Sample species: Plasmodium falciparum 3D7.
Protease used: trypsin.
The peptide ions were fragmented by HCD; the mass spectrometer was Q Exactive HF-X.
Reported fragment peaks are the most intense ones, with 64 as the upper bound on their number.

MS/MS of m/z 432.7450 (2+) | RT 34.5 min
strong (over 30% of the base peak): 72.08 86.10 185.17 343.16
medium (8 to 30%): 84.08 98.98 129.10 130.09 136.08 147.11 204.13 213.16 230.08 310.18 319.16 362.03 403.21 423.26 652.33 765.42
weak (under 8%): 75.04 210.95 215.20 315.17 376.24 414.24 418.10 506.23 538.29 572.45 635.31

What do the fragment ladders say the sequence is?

Precursor m/z 432.7450, charge 2+, neutral mass 863.475 Da.

y ions, from the C-terminus, starting at water plus a proton (19.018):
y1 147.11: +128.09 = K
y2 310.18: +163.07 = Y
y3 423.26: +113.08 = L/I
y4 538.29: +115.03 = D
y5 652.33: +114.04 = N
y6 765.42: +113.09 = L/I
What remains between the final y ion and the whole peptide (MH+)? 99.06 = V

The matching peptide is VINDLYK; 863.475 Da is its calculated mass. These steps cannot tell L from I.

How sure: 0.99
Peaks accounted for: 86.10 -> L/I immonium | 185.17 -> a2 | 72.08 -> V immonium | 343.16 -> IND internal | 652.33 -> y5 | 310.18 -> y2 | 129.10 -> y1-18 | 147.11 -> y1 | 230.08 -> ND internal | 765.42 -> y6 | 84.08 -> K-17 immonium | 213.16 -> b2 | 136.08 -> Y immonium | 423.26 -> y3 | 130.09 -> y1-17 | 635.31 -> y5-17 | 538.29 -> y4 | 506.23 -> NDLY internal